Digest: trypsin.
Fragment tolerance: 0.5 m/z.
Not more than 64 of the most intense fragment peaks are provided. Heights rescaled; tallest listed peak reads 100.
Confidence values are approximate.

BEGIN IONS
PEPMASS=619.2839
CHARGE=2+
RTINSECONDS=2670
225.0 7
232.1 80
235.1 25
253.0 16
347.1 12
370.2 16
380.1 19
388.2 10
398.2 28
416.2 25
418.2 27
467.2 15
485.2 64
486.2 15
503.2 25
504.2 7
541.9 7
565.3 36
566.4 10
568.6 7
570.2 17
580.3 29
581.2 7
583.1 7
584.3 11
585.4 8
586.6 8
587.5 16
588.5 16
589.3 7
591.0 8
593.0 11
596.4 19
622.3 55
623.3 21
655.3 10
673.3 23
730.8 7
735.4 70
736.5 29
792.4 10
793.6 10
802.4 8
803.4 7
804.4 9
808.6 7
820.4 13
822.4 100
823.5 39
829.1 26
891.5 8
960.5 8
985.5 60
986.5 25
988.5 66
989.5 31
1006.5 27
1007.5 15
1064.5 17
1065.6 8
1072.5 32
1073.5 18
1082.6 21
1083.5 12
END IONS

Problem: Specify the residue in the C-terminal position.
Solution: The residue is arginine (R).

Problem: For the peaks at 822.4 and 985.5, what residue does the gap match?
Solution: The interval measures 163.1 and matches tyrosine (Y), residue mass 163.1.

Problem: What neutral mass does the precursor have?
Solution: In daltons, 1236.553, from (m/z − 1.00728) × 2.

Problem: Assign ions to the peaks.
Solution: [(232.1, "y2 +GR"), (347.1, "y3 +D"), (418.2, "y4 +A"), (565.3, "y5 +F"), (622.3, "y6 +G"), (735.4, "y7 +L"), (822.4, "y8 +S"), (985.5, "y9 +Y"), (1072.5, "y10 +S"), (253.0, "b2 +[Formyl]-HS"), (416.2, "b3 +Y"), (503.2, "b4 +S"), (673.3, "b6 +LG"), (820.4, "b7 +F"), (891.5, "b8 +A"), (1006.5, "b9 +D"), (804.4, "y8-H2O"), (235.1, "b2-H2O"), (398.2, "b3-H2O"), (485.2, "b4-H2O"), (655.3, "b6-H2O"), (802.4, "b7-H2O"), (988.5, "b9-H2O"), (225.0, "a2"), (388.2, "a3"), (792.4, "a7"), (486.2, "b4-H2O+i"), (504.2, "b4+i"), (566.4, "y5+i"), (623.3, "y6+i"), (736.5, "y7+i"), (823.5, "y8+i"), (986.5, "y9+i"), (989.5, "b9-H2O+i"), (1007.5, "b9+i"), (1073.5, "y10+i")]

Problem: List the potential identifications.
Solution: [Formyl]-HSYSLGFADGR - 0.90

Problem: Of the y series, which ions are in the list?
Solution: y2, y3, y4, y5, y6, y7, y8, y9 and y10.

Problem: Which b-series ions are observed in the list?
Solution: b2, b3, b4, b6, b7, b8 and b9.

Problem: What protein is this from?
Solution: Protein bassoon (Bsn, O88737, Mus musculus), residues 2026 to 2036 (not unique: other genes encoding it, 1).

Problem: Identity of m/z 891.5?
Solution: For m/z 891.5, the assignment is b8: the first 8 residues (HSYSLGFA), charge 1+.